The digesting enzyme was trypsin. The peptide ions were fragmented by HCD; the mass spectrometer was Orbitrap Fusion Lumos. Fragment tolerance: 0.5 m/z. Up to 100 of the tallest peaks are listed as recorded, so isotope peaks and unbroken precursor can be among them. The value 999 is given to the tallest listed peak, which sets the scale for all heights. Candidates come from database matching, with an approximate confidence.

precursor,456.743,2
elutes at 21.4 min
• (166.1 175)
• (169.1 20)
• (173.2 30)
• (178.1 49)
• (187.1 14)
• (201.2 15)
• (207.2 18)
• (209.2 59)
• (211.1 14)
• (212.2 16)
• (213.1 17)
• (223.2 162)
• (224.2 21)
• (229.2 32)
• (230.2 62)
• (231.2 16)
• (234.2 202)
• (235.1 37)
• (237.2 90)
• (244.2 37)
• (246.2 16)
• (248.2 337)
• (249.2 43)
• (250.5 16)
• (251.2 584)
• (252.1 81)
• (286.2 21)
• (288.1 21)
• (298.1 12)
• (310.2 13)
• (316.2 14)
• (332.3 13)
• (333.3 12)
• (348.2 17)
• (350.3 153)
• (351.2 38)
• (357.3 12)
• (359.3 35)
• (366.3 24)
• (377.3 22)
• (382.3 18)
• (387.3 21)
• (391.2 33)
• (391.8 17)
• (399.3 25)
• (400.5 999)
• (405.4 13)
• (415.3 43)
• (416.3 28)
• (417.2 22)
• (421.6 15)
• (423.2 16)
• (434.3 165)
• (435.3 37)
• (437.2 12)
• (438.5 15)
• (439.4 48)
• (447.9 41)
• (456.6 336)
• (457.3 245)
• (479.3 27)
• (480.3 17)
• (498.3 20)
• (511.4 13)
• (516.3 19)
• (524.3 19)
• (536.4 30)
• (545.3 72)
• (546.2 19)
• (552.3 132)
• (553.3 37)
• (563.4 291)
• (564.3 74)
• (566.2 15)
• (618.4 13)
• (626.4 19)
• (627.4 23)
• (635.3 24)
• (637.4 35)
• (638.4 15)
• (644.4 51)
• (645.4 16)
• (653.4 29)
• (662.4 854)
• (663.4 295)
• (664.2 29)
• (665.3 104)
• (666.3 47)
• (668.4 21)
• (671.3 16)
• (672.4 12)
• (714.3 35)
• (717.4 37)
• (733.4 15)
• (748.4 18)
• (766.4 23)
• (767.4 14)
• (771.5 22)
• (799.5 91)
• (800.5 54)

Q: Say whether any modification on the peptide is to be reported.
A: No.

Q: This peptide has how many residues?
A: A total of 8 residues.

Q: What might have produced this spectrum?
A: LHVEGETK 0.99

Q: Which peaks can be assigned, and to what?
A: 223.2 = a_2; 230.2 = y_2-H2O; 234.2 = b_2-NH3; 248.2 = y_2; 251.2 = b_2; 350.3 = b_3; 351.2 = b_3 13C; 359.3 = y_3-H2O; 377.3 = y_3; 400.5 = y_7++; 434.3 = y_4; 435.3 = y_4 13C; 479.3 = b_4; 536.4 = b_5; 545.3 = y_5-H2O; 563.4 = y_5; 564.3 = y_5 13C; 637.4 = a_6; 644.4 = y_6-H2O; 645.4 = y_6-H2O 13C; 662.4 = y_6; 663.4 = y_6 13C; 665.3 = b_6; 666.3 = b_6 13C; 766.4 = b_7; 767.4 = b_7 13C; 799.5 = y_7; 800.5 = y_7 13C

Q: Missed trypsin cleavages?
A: Zero.